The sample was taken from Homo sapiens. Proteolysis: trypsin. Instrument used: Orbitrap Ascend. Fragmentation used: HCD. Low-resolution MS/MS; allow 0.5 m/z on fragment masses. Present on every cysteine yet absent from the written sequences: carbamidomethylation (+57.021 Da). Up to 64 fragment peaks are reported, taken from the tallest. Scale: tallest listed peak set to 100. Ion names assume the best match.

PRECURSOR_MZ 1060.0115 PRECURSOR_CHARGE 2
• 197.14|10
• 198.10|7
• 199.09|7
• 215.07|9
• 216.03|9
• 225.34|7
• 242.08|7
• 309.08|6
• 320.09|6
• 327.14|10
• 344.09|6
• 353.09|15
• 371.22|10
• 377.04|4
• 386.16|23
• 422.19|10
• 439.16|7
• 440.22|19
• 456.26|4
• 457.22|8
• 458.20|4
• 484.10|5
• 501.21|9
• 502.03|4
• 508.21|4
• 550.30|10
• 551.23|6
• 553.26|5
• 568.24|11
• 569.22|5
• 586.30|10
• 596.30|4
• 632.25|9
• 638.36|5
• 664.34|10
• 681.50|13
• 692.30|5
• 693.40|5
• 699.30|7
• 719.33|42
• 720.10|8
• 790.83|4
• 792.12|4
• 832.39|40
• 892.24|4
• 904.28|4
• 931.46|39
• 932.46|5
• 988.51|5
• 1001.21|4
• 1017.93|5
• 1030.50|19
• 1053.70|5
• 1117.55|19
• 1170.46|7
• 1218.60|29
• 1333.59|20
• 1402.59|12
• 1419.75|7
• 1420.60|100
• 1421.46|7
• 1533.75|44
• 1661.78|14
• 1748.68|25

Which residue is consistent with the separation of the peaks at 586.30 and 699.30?
The spacing of 113.00 matches leucine or isoleucine (L/I), whose residue mass is 113.08.

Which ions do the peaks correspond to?
| m/z | ion |
|---|---|
| 386.16 | y3 +NSR(+10) |
| 501.21 | y4 +D |
| 632.25 | y5 +M |
| 719.33 | y6 +S |
| 832.39 | y7 +L |
| 931.46 | y8 +V |
| 1030.50 | y9 +V |
| 1117.55 | y10 +S |
| 1218.60 | y11 +T |
| 1333.59 | y12 +D |
| 1420.60 | y13 +S |
| 1533.75 | y14 +I |
| 1661.78 | y15 +Q |
| 1748.68 | y16 +S |
| 371.22 | b3 +ELQ |
| 458.20 | b4 +S |
| 586.30 | b5 +Q |
| 699.30 | b6 +I |
| 484.10 | y4-NH3 |
| 550.30 | y10-H2O 2+ |
| 1402.59 | y13-H2O |
| 353.09 | b3-H2O |
| 440.22 | b4-H2O |
| 568.24 | b5-H2O |
| 681.50 | b6-H2O |
| 1170.46 | b11-H2O |
| 215.07 | a2 |
| 502.03 | y4 iso1 |
| 932.46 | y8 iso1 |
| 1421.46 | y13 iso1 |

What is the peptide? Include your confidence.
ELQSQISDTSVVLSMDNSR(+10) - very high

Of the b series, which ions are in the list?
b3, b4, b5 and b6.

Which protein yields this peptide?
Keratin, type II cytoskeletal 7 (KRT7, P08729), residues 235 to 253 (shared; other genes: 1).

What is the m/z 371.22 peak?
The signal at m/z 371.22 corresponds to b3, namely the first 3 residues (ELQ), charge 1+.